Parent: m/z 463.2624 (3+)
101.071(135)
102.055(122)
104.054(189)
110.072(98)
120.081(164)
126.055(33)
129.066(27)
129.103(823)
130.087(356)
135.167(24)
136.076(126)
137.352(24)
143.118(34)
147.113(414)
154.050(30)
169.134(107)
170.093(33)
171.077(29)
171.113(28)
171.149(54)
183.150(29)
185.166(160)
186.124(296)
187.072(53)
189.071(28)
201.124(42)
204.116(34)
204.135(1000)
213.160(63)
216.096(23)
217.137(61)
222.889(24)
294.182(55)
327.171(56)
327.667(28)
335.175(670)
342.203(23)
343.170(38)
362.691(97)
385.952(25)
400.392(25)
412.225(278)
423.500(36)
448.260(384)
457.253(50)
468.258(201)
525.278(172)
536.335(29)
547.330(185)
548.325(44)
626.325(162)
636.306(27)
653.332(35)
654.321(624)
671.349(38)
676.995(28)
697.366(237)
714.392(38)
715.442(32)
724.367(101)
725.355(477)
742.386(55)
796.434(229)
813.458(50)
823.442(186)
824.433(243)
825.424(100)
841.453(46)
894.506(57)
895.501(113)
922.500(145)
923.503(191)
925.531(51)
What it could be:
* QSLRGEAVVLMGK	99%
Share of listed intensity explained: 76%; Organism: Neurospora crassa; Residues whose order the peaks leave open: Q1-S2, L3-E6
Fragment annotation:
a1+: 101.071
imm E: 102.055
imm M: 104.054
y1-H2O+: 129.103
y1-NH3+: 130.087
int AV-CO: 143.118
y1+: 147.113
int AV: 171.113
int VL-CO: 185.166
y2-H2O+: 186.124
int GE: 187.072
int MG: 189.071
int SL: 201.124
y2+: 204.135
int VL: 213.160
b2+: 216.096
b6-H2O++: 327.171
b6-NH3++: 327.667
y3+: 335.175
b7-H2O++: 362.691
b8-H2O++: 412.225
y4+: 448.260
b4-NH3+: 468.258
b5-NH3+: 525.278
y5+: 547.330
b6-H2O+: 653.332
b6-NH3+: 654.321
b6+: 671.349
a7+: 714.392
b7-NH3+: 725.355
b7+: 742.386
a8+: 813.458
b8-H2O+: 823.442
b8-NH3+: 824.433
b8+: 841.453
b9-NH3+: 923.503

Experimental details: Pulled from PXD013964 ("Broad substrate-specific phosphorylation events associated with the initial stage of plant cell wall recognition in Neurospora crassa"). Sample species: Neurospora crassa. Experimental condition: strain: FGSC 2489; genotype: wild type; medium: Vogel's salts, pre-grown on 2% sucrose; treatment: D-galacturonic acid + L-rhamnose; dose: 1 mM each; time: 2 minute. Enzyme used for proteolysis: trypsin. Measured on Q Exactive.